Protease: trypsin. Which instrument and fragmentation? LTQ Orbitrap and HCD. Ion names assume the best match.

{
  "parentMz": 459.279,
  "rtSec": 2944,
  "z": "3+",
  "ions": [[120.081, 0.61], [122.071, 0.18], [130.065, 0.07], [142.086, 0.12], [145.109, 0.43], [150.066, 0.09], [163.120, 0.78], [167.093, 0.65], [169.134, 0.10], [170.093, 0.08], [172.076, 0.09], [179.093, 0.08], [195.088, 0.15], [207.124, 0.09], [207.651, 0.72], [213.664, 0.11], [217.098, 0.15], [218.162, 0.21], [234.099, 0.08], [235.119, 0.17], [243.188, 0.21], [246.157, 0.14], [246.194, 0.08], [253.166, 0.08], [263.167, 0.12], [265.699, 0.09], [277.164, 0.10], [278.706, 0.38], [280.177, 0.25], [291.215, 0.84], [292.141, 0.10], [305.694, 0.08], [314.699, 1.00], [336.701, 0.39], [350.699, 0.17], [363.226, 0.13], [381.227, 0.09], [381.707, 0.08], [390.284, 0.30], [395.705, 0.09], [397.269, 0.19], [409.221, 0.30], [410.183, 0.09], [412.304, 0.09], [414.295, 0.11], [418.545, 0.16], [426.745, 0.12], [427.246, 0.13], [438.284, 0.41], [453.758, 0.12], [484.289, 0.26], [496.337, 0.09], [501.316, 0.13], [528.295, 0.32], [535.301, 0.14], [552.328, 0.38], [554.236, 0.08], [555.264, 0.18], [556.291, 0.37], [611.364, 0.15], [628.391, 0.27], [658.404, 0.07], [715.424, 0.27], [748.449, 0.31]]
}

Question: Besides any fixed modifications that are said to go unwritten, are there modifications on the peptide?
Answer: Yes (an iTRAQ 4-plex tag on the N-terminus and an iTRAQ 4-plex tag on K9).

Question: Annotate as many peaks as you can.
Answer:
* 291.215 = y1 +K(itraq4)
* 438.284 = y2 +F
* 552.328 = y3 +N
* 748.449 = y5 +PV
* 414.295 = b2 +(itraq4)-LR
* 207.651 = b2²⁺
* 628.391 = b4 +VD
* 314.699 = b4²⁺
* 363.226 = b5²⁺ +P
* 535.301 = y3-NH3
* 397.269 = b2-NH3
* 496.337 = b3-NH3
* 611.364 = b4-NH3
* 305.694 = b4-H2O²⁺
* 120.081 = imm(F)
* 145.109 = tag ion

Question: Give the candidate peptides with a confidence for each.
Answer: (itraq4)-LRVDPVNFK(itraq4)
Posterior probability: 99%

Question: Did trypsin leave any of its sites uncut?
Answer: 1 altogether: after R2.

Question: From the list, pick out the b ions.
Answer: b2, b4 and b5.

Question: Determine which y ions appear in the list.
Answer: y1, y2, y3 and y5.